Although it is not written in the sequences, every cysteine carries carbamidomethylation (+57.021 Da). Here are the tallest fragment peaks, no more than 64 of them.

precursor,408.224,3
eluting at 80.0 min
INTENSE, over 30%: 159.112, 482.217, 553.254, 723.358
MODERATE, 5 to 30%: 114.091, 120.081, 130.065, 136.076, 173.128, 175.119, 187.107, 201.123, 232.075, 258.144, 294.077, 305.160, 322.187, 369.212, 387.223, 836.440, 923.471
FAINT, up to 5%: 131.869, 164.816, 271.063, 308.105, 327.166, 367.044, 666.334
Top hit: SVLSLGLACFR 99%
Share of listed intensity explained: 91% | Cleavages seen: 9 of 10 | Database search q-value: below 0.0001 | Source protein: Target of EGR1 protein 1 (Toe1, Q9D2E2) | Protein positions: 96-106 | Taxon: Mus musculus | Neutral mass: 1221.650 Da
Fragment matches: 175.119 [y1], 322.187 [y2], 482.217 [y3], 553.254 [y4], 666.334 [y5], 723.358 [y6], 836.440 [y7], 923.471 [y8], 187.107 [b2], 387.223 [b4], 305.160 [y2-17], 369.212 [b4-18], 159.112 [a2], 173.128 [internal LS-28], 201.123 [internal LS], 232.075 [internal AC], 258.144 [internal SLG], 308.105 [internal CF], 120.081 [imm(F)]

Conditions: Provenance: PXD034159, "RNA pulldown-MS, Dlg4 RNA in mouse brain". The sample analysed here came from Mus musculus. Recorded for this sample: material: brain lysate; extract: RNA pulldown eluate (biotin elution). The protease used was trypsin. MS used: Q Exactive HF.